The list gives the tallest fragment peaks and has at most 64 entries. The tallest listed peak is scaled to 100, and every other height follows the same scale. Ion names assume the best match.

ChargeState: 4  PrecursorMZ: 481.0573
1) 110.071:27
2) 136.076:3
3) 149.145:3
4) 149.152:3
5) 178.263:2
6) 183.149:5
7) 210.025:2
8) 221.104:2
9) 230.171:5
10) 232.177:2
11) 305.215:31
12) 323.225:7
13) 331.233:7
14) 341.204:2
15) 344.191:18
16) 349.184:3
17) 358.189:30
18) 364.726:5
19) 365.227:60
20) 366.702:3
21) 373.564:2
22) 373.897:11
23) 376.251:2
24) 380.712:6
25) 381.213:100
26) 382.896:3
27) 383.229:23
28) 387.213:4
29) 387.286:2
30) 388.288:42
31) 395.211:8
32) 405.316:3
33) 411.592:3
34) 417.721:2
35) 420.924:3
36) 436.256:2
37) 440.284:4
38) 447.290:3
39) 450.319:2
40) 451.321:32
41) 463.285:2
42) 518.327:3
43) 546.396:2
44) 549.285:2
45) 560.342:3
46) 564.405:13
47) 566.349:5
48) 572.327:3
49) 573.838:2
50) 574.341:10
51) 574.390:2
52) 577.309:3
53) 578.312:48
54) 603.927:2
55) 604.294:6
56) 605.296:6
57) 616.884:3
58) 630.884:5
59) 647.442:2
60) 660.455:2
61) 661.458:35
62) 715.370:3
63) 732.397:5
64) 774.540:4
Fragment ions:
- 110.071: Imm-H
- 305.215: whole tag
- 331.233: y3++
- 349.184: b4-H2O++
- 358.189: b4++
- 383.229: b5+++
- 420.924: b6+++
- 451.321: y1
- 463.285: b2
- 546.396: y2-H2O
- 564.405: y2
- 574.341: b5++
- 578.312: b3
- 603.927: y5++
- 630.884: b6++
- 661.458: y3
- 715.370: b4
- 774.540: y4
Proposed sequence: [+304.2071]-TGDHK[+304.2071]LPLK[+304.2071]
Confidence: 0.99
Chemical formula: C69[13C]21H152N16[15N]6O22
Precursor error: +1.2 ppm
Explained intensity: 43%
Bond coverage: 7 of 8
From protein: Cardiomyopathy-associated protein 5 (Cmya5, Q70KF4)

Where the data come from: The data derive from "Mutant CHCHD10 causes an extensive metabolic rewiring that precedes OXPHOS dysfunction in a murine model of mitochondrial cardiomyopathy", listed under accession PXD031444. Species: Mus musculus. Sample details: material: heart. The protease here was trypsin. How were the spectra acquired? On Orbitrap Fusion Lumos, using HCD.